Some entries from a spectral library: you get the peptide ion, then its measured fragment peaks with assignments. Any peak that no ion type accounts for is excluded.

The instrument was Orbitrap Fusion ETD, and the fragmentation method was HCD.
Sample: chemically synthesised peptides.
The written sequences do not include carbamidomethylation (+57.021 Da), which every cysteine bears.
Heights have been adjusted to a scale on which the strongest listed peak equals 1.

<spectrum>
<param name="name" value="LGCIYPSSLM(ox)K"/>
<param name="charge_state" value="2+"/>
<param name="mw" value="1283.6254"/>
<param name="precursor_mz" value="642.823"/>
<mz_values>129.102 133.043 136.076 147.113 303.148 331.142 416.229 444.236 494.203 607.295 614.354 678.348 777.418 841.409 954.494 1171.562</mz_values>
<intensity_values>0.363 0.232 0.097 0.087 0.174 0.692 0.066 0.062 0.093 0.063 0.407 1.000 0.184 0.758 0.201 0.064</intensity_values>
<annotation>"y1-H2O" "immonium C(cam)" "immonium Y" "y1" "a3" "b3" "a4" "b4" "int GCIY" "b5" "y6-CH4SO" "y6" "y7-CH4SO" "y7" "y8" "y10"</annotation>
</spectrum>
Match probability: 95%

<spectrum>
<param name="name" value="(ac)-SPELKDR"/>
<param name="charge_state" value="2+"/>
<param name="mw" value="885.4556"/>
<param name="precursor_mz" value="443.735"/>
<mz_values>102.055 130.050 175.119 199.108 209.092 227.102 290.146 321.682 330.689 340.187 356.146 370.208 370.703 379.213 418.240 434.729 531.325 583.305 642.356 660.367 757.419</mz_values>
<intensity_values>0.014 0.027 0.075 0.074 0.025 0.131 0.025 0.022 0.013 0.020 0.024 0.025 0.017 1.000 0.093 0.062 0.240 0.014 0.021 0.172 0.086</intensity_values>
<annotation>"a1" "b1" "y1" "a2" "b2-H2O" "b2" "y2" "y5-H2O(2+)" "y5(2+)" "int PEL" "b3" "y6-H2O(2+)" "y6-NH3(2+)" "y6(2+)" "y3" "prec-H2O(2+)" "y4" "int PELKD" "y5-H2O" "y5" "y6"</annotation>
</spectrum>
Match probability: 85%

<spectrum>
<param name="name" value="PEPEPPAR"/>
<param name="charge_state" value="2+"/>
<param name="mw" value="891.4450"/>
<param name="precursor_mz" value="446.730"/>
<mz_values>102.055 175.119 199.108 209.092 220.634 227.103 324.677 333.682 343.208 422.252 423.235 437.726 440.261 453.200 551.293 569.304 649.329 666.357 777.387 795.401</mz_values>
<intensity_values>0.016 0.034 0.649 0.025 0.163 0.593 0.023 0.343 0.042 0.014 0.057 0.016 0.955 0.012 0.023 0.056 0.015 1.000 0.021 0.059</intensity_values>
<annotation>"immonium E" "y1" "a2" "b2-H2O" "y4(2+)" "b2" "y6-H2O(2+)" "y6(2+)" "y3" "y4-H2O" "y4-NH3" "prec-H2O(2+)" "y4" "b4" "y5-H2O" "y5" "y6-NH3" "y6" "y7-H2O" "y7"</annotation>
</spectrum>
Match probability: 99%